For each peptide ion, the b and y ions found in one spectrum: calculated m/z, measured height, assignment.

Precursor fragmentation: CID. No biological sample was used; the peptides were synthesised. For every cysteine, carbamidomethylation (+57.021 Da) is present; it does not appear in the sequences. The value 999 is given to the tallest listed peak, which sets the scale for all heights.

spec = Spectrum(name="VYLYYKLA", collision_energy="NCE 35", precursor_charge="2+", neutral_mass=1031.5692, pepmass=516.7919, x=[933.5081, 770.4447, 657.3607, 539.2864, 494.2973, 467.2577, 385.7260, 376.2231, 331.2340, 263.1390], int=[40, 999, 340, 20, 90, 30, 30, 130, 20, 430], annotation=["y7", "y6", "y5", "b4", "y4", "y7^2", "y6^2", "b3", "y3", "b2"])

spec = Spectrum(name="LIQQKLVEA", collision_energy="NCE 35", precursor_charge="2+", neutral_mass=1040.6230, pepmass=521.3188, x=[952.5826, 823.5400, 815.4622, 724.4716, 687.4036, 611.3875, 559.3450, 483.2926, 476.7949, 464.7767, 431.2500, 412.2737, 408.2347, 362.7394, 355.2340, 318.1660, 227.1754, 219.0975], int=[30, 859, 509, 140, 170, 60, 90, 70, 999, 70, 40, 70, 500, 20, 130, 60, 160, 180], annotation=["b8", "b7", "y7", "b6", "y6", "b5", "y5", "b4", "b8^2", "y8^2", "y4", "b7^2", "y7^2", "b6^2", "b3", "y3", "b2", "y2"])

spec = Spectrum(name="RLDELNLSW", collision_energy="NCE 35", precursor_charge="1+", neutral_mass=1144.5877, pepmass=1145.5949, x=[989.4938, 941.5051, 854.4730, 761.3828, 741.3890, 627.3461, 514.2620, 385.2194], int=[10, 859, 370, 10, 410, 260, 509, 999], annotation=["y8", "b8", "b7", "y6", "b6", "b5", "b4", "b3"])

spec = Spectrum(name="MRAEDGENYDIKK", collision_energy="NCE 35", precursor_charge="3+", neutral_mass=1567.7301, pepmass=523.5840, x=[1294.5369, 1181.4528, 909.4677, 903.3625, 789.3196, 780.4250, 719.3521, 711.8195, 666.3821, 660.2770, 647.7720, 641.3015, 605.7830, 603.2555, 591.2300, 541.2617, 533.7166, 503.3188, 488.2286, 483.7482, 455.2375, 452.1849, 395.1634, 390.7162, 388.2918, 359.1860, 333.6947, 330.6421, 302.1314, 288.1489, 275.2078, 244.6179, 194.6496], int=[95, 67, 13, 270, 648, 432, 108, 67, 500, 364, 27, 81, 27, 999, 203, 81, 67, 621, 432, 797, 40, 122, 108, 419, 283, 67, 149, 54, 54, 108, 95, 27, 27], annotation=["b11", "b10", "y7", "b8", "b7", "y6", "y12^2", "b12^2", "y5", "b6", "b11^2", "y11^2", "y10^2", "b5", "b10^2", "y9^2", "b9^2", "y4", "b4", "y8^2", "y7^2", "b8^2", "b7^2", "y6^2", "y3", "b3", "y5^2", "b6^2", "b5^2", "b2", "y2", "b4^2", "y3^2"])

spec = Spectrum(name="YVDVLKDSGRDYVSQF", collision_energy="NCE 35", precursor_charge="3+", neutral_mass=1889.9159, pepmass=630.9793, x=[864.4336, 863.4258, 833.4404, 814.8994, 799.3965, 758.3356, 757.3859, 755.8804, 718.4134, 707.8517, 706.3463, 651.3097, 624.8146, 590.3184, 587.2622, 567.3011, 480.2453, 477.2344, 381.1768, 378.1660, 294.1448, 263.1390], int=[310, 999, 40, 260, 250, 40, 150, 500, 20, 50, 60, 20, 10, 60, 80, 30, 20, 10, 40, 20, 20, 20], annotation=["y15^2", "b15^2", "b7", "y14^2", "b14^2", "y6", "y13^2", "b13^2", "b6", "y12^2", "b12^2", "y11^2", "b11^2", "b5", "y10^2", "b10^2", "y4", "b4", "y3", "b3", "y2", "b2"])

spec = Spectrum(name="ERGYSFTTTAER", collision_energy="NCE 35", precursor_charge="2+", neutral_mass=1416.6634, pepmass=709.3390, x=[1243.5590, 1132.5270, 1114.5164, 1075.5055, 1043.4792, 942.4316, 912.4421, 841.3839, 825.4101, 740.3362, 678.3417, 644.8177, 622.2831, 593.2678, 577.2940, 557.7618, 506.2358, 476.2463, 471.7194, 375.1987, 343.1725, 286.1510], int=[170, 220, 60, 80, 30, 30, 90, 20, 80, 30, 190, 999, 40, 20, 70, 20, 10, 40, 20, 30, 10, 40], annotation=["b11", "y10", "b10", "y9", "b9", "b8", "y8", "b7", "y7", "b6", "y6", "y11^2", "b11^2", "b5", "y5", "b10^2", "b4", "y4", "b8^2", "y3", "b3", "b2"])

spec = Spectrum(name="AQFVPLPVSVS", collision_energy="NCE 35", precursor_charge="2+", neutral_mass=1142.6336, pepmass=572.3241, x=[1038.5983, 939.5298, 852.4978, 797.4767, 698.4083, 656.3766, 601.3555, 543.2925, 488.2715, 446.2398, 347.1714, 292.1503, 200.1030], int=[20, 30, 310, 40, 999, 360, 20, 50, 430, 719, 110, 110, 20], annotation=["b10", "b9", "b8", "y8", "y7", "b6", "y6", "b5", "y5", "b4", "b3", "y3", "b2"])

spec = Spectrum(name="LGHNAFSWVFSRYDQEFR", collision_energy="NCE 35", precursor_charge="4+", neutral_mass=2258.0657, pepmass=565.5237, x=[1013.4799, 1012.4999, 913.4315, 883.9179, 810.3837, 783.3860, 766.8677, 727.3522, 701.8544, 695.6586, 694.3155, 673.8280, 646.6358, 640.3202, 624.2938, 613.2934, 603.6216, 589.6144, 580.2878, 579.2885, 550.7596, 540.5916, 522.5931, 511.5809, 507.2436, 506.7536, 493.2518, 468.2387, 457.2194, 451.2299, 449.5544, 422.2146, 416.5316, 364.1797, 338.4982, 322.1874, 247.1295, 175.1190], int=[30, 30, 121, 45, 121, 30, 242, 136, 30, 15, 30, 848, 30, 91, 999, 30, 45, 30, 30, 45, 303, 76, 45, 121, 182, 166, 197, 30, 197, 61, 212, 15, 166, 30, 15, 45, 15, 45], annotation=["y7", "b9", "b8", "y13^2", "y12^2", "b13^2", "y11^2", "b7", "b12^2", "b17^3", "y5", "y10^2", "b16^3", "b6", "y9^2", "y14^3", "b15^3", "y13^3", "b10^2", "y4", "y8^2", "y12^3", "b13^3", "y11^3", "y7^2", "b9^2", "b5", "b12^3", "b8^2", "y3", "y10^3", "b4", "y9^3", "b7^2", "y7^3", "y2", "b5^2", "y1"])

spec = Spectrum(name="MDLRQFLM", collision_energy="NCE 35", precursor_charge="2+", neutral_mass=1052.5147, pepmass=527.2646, x=[922.4815, 904.4709, 807.4545, 791.3868, 694.3705, 644.3185, 538.2694, 516.2599, 461.7444, 452.7391, 410.2108, 404.2309, 396.1971, 360.1588, 263.1424, 247.0747, 150.0583], int=[90, 889, 150, 599, 70, 90, 20, 90, 40, 999, 40, 20, 100, 30, 230, 70, 40], annotation=["y7", "b7", "y6", "b6", "y5", "b5", "y4", "b4", "y7^2", "b7^2", "y3", "y6^2", "b6^2", "b3", "y2", "b2", "y1"])

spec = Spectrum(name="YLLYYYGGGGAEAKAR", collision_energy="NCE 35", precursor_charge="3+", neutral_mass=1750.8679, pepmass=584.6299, x=[794.9095, 738.3675, 716.3654, 681.8255, 600.2938, 553.3021, 518.7621, 437.2305, 390.2387, 277.1547], int=[30, 999, 20, 420, 180, 30, 80, 30, 40, 120], annotation=["y15^2", "y14^2", "b5", "y13^2", "y12^2", "b4", "y11^2", "y10^2", "b3", "b2"])